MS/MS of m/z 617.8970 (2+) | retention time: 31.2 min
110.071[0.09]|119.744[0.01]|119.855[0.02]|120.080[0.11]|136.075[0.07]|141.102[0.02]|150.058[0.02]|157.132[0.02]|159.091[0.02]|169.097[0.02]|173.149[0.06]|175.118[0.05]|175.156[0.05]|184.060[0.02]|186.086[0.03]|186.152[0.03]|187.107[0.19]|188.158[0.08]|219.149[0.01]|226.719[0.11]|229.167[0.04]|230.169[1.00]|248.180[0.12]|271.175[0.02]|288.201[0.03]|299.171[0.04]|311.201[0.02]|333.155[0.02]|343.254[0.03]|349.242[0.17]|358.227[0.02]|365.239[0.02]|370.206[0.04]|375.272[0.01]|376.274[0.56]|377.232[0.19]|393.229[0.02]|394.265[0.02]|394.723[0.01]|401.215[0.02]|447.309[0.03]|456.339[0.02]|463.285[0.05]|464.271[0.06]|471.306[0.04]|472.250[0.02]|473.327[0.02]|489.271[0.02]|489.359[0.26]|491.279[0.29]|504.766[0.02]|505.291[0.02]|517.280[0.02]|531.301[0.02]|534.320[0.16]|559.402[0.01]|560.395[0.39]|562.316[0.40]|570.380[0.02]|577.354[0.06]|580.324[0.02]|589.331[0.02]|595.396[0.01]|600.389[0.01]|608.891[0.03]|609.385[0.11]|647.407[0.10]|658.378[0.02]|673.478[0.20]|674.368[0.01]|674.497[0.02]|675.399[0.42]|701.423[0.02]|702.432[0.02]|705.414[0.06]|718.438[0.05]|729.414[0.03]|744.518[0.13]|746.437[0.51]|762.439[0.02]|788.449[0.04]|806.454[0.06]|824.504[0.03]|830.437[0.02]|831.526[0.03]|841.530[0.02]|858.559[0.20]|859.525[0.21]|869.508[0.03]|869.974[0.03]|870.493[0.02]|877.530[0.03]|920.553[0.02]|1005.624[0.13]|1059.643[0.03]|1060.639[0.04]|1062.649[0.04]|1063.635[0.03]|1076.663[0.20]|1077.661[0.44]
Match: [TMT6plex]-FNALAIK[TMT6plex]
P(correct): 90%
Could also be: [TMT6plex]-FNAIAIK[TMT6plex], probability 5%; [TMT6plex]-FNAIALK[TMT6plex], probability 5%
Chemical formula: C53[13C]8H101N11[15N]2O13 | Explained intensity: 63% | Bond coverage: 6 of 6 | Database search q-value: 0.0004 | Observed mass: 1233.779 Da | Residues whose order the peaks leave open: none
Assigned peaks (first sequence):
* 230.169 = whole tag
* 376.274 = y1
* 746.437 = b5
* 675.399 = b4
* 562.316 = b3
* 560.395 = y3
* 491.279 = b2
* 489.359 = y2
* 859.525 = b6
* 673.478 = y4
* 858.559 = y6
* 349.242 = a1
* 534.320 = a3
* 744.518 = y5
* 609.385 = precursor-17^2+
* 120.080 = imm F
* 647.407 = a4
* 463.285 = a2
* 718.438 = a5
* 299.171 = internal NAL
* 370.206 = internal NALA
* 608.891 = precursor-18^2+
* 831.526 = a6
* 729.414 = b5-17
* 186.086 = internal NA
* 658.378 = b4-17

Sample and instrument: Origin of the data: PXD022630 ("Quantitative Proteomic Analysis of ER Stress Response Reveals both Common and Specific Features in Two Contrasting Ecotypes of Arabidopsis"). The sample was sourced from Arabidopsis thaliana. Sample conditions: material: whole seedlings. Proteins were cut into peptides with trypsin. Acquired on Q Exactive with HCD.